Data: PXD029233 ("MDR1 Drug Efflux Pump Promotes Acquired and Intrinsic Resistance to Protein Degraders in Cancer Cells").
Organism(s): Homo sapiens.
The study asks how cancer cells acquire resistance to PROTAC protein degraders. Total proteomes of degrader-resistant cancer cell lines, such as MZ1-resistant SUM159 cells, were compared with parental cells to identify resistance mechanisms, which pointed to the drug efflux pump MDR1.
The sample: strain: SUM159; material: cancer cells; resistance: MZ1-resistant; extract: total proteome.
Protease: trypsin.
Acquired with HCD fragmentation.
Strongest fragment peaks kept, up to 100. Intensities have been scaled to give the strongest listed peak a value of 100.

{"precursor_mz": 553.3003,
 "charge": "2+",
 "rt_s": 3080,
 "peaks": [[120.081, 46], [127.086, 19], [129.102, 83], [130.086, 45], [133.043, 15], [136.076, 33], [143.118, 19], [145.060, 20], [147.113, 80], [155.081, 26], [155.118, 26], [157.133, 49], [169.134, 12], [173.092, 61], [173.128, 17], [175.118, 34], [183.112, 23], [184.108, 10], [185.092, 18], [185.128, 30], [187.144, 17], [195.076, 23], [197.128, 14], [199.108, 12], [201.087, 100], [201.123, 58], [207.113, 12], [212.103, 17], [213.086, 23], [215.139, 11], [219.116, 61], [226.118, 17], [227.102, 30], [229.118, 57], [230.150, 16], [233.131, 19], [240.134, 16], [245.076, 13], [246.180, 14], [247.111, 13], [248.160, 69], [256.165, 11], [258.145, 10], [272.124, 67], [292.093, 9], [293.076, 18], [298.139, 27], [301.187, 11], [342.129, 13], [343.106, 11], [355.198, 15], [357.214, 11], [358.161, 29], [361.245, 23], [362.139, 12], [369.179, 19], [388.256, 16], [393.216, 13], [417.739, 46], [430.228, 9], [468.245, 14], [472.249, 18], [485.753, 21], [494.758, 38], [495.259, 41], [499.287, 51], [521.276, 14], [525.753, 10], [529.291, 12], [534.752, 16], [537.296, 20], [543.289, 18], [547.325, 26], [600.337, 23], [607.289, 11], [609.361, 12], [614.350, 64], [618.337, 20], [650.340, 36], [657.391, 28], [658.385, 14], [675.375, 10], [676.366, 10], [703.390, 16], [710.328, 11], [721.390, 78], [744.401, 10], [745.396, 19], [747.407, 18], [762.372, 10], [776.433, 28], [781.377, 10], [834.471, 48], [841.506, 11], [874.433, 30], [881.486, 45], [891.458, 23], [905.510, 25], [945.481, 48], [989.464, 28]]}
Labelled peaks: y1-H2O 129.102, y1-NH3 130.086, y1 147.113, a2 173.092, b2 201.087, y2 246.180, b3 272.124, y3 393.216, y7 2+ 417.739, y4 521.276, y6-CH4SO 657.391, y6 721.390, y7 834.471, y8-CH4SO 841.506, y8 905.510
Candidate: AEAISLQM(ox)VK
Confidence in the match: 99%
PTMs: oxidation on M8
Elemental formula: C47H84N12O16S
Theoretical neutral mass: 1104.5849 Da
Precursor mass error: +1.0 ppm
Cleavages seen: 7 of 9
Protein: TBC1 domain family member 15 (TBC1D15, Q8TC07)
Residues: 607-616
Measured neutral mass: 1104.586 Da
Order taken from the database: A1-E2, S5-L6